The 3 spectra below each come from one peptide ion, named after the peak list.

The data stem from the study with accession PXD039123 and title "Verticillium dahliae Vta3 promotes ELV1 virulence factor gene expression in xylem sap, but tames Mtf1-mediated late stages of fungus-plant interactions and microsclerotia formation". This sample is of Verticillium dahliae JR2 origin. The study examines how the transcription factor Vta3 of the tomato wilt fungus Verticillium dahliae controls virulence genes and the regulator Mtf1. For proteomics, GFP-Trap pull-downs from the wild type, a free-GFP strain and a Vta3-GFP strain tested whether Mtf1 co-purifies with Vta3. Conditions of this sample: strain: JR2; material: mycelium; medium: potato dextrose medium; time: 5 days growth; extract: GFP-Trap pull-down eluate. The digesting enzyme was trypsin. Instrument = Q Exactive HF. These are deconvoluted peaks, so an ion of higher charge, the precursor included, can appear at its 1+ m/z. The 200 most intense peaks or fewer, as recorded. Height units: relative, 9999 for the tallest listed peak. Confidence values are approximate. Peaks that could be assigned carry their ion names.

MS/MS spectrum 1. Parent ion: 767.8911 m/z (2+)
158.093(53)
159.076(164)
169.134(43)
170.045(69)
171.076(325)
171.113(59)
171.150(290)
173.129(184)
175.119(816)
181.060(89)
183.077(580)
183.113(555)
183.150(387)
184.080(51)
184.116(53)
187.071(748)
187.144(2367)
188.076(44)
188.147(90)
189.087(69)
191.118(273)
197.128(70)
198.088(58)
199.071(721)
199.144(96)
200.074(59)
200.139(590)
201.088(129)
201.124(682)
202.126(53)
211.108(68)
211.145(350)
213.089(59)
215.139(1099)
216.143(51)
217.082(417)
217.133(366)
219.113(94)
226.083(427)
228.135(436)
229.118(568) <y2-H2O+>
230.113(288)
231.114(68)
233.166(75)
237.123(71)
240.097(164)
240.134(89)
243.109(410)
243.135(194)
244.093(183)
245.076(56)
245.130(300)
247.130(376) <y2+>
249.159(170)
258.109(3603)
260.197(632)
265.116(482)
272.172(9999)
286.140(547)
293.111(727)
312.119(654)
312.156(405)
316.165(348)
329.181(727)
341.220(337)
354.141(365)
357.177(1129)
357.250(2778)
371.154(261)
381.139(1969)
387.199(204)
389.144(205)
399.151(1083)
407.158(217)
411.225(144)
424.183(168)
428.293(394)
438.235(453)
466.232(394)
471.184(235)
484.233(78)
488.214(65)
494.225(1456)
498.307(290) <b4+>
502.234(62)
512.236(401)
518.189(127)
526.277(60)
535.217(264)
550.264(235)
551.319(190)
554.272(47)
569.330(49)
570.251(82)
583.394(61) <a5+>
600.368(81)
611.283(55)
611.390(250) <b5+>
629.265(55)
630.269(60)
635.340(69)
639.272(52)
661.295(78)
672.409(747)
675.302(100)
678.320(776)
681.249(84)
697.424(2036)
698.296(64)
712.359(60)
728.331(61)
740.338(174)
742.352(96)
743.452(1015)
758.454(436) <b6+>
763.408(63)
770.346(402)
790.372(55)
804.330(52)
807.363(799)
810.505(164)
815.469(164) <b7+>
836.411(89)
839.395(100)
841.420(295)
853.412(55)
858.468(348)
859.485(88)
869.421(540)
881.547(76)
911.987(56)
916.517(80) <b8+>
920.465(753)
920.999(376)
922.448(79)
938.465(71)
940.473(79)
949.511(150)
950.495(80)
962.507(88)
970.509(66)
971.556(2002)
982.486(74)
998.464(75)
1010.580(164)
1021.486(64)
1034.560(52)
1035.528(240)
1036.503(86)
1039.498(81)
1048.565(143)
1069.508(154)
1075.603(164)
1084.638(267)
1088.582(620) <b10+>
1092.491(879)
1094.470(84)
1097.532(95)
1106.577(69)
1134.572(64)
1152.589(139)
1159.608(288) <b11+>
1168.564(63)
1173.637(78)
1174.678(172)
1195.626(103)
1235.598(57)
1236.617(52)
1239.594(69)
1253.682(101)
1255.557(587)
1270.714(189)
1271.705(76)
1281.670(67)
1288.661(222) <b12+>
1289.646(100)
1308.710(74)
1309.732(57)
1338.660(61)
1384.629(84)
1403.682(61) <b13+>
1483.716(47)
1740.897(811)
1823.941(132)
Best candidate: VRLELFGTGDAEDL
Chance of being right: 0.90
Elemental formula: C67H107N17O24; Monoisotopic mass: 1533.7675 Da

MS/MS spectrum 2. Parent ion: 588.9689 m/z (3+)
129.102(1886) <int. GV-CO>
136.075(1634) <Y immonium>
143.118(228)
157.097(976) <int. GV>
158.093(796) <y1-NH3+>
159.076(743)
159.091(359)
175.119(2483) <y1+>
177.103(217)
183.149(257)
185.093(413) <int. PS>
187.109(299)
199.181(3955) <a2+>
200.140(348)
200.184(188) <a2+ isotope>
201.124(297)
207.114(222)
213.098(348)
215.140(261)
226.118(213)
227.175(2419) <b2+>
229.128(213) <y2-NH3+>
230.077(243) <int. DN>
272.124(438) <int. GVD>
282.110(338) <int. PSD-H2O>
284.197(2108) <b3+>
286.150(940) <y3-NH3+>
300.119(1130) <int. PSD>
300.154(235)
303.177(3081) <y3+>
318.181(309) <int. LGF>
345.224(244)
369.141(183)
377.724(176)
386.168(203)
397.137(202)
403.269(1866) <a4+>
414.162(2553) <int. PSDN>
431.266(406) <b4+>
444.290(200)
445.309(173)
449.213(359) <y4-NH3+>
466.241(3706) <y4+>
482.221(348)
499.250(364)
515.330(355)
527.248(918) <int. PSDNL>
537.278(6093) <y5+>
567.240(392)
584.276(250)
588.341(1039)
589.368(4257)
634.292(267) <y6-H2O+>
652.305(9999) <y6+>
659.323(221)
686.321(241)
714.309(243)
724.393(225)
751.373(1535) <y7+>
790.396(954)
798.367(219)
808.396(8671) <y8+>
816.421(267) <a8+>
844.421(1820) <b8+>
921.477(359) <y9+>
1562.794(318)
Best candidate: ILGFPSDNLGVDAYGAR
Chance of being right: 0.99
Elemental formula: C79H121N21O25; Monoisotopic mass: 1763.8842 Da; Protein match: Uncharacterized protein (BJF96_g8977, A0A2J8BSG9)

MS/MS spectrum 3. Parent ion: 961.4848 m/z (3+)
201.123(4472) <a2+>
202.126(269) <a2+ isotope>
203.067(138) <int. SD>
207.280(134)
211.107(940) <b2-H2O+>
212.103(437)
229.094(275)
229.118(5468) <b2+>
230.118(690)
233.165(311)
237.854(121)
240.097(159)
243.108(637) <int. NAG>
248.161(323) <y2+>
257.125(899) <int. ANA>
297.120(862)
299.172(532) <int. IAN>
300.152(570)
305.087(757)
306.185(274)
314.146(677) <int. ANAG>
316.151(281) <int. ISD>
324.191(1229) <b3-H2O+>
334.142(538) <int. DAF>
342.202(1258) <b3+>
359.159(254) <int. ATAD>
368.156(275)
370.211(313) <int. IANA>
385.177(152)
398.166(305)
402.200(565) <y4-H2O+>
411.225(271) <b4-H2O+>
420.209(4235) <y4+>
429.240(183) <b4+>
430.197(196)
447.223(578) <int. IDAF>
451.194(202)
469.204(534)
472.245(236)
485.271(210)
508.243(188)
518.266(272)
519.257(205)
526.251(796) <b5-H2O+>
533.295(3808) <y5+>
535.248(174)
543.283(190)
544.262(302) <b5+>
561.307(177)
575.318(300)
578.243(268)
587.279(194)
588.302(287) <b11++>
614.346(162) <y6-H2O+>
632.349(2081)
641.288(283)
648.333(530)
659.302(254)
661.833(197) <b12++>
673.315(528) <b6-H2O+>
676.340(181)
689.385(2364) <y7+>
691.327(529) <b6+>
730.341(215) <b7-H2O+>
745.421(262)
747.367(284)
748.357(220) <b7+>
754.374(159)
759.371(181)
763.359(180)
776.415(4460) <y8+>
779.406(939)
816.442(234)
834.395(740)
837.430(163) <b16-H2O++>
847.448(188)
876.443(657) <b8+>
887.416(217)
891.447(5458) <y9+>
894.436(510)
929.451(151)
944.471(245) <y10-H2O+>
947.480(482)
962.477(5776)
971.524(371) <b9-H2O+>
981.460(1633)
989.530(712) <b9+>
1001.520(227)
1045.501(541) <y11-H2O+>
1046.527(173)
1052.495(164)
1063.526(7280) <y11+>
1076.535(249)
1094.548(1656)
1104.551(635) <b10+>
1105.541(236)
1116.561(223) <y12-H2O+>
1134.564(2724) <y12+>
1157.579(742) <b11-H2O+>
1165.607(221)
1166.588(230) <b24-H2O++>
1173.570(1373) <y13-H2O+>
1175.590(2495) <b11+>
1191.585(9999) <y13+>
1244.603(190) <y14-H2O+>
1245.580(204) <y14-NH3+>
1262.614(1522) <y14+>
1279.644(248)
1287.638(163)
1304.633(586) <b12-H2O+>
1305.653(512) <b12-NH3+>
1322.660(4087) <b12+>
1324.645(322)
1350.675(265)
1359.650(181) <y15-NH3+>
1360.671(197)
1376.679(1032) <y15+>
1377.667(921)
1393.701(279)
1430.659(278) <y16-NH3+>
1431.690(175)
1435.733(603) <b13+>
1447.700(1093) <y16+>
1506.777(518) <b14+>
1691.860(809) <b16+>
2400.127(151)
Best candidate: EVISDFGKIDAFIANAGATADSGVIDGTK
Chance of being right: 0.99
Elemental formula: C126H200N32O45; Monoisotopic mass: 2881.4345 Da; Protein match: L-xylulose reductase (BJF96_g3324, A0A2J8C9H0)